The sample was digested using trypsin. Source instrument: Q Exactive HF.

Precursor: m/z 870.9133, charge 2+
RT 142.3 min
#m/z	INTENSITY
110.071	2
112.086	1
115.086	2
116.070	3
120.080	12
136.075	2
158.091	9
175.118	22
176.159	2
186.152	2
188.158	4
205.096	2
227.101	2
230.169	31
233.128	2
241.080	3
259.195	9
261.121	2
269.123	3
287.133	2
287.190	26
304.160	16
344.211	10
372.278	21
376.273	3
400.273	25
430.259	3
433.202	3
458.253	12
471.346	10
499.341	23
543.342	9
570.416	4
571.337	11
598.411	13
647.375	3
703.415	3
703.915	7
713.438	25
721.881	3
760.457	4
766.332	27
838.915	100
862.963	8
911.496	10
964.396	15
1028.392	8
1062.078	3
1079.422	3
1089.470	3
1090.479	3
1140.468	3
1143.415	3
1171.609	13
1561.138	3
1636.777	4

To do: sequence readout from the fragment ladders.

The precursor ion (m/z 870.9133, charge 2+) has a neutral mass of 1739.812 Da.

Reading the y ions from the C-terminus, with water plus a proton (19.018) as the start:
y1 175.118: +156.100 = R
y2 304.160: +129.042 = E
y3 433.202: +129.042 = E
y? 766.332: +333.130 = possibly F + W, or M(+15.99) + W
y? 1028.392: +262.060 = possibly D + M(+15.99)
y? 1143.415: +115.023 = D
The last y ion falls 597.40 short of MH+, which corresponds to a gap, not read here

b ions in order from the N-terminus, measured from a proton (1.007):
b1 287.190: +286.183 = G with the terminal +229.16
b2 400.273: +113.083 = L/I
b3 499.341: +99.068 = V
b4 598.411: +99.070 = V
b5 713.438: +115.027 = D

Reading, N- to C-terminus: [TMT6plex]-GLVVD{262.060}{333.130}EER (unresolved stretches are given as masses). L = Leu or Ile.

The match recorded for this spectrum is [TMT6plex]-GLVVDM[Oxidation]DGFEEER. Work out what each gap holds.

M[Oxidation]D weighs 262.062, for the gap of 262.060.
GFE weighs 333.132, for the gap of 333.130.
The whole peptide comes to 1739.824 Da, against 1739.812 measured.

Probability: 0.99
Annotated peaks:
  838.915 precursor-CH4SO 2+
  230.169 intact tag
  766.332 y6
  287.190 b1
  713.438 b5
  400.273 b2
  499.341 b3
  175.118 y1
  372.278 a2
  304.160 y2
  964.396 y8-CH4SO
  598.411 b4
  120.080 imm(F)
  471.346 a3
  911.496 b7-CH4SO
  259.195 a1
  158.091 y1-NH3
  1028.392 y8
  570.416 a4
  1143.415 y9
  1079.422 y9-CH4SO
  433.202 y3
  287.133 y2-NH3
  205.096 int(GF)
  112.086 imm(R-NH3)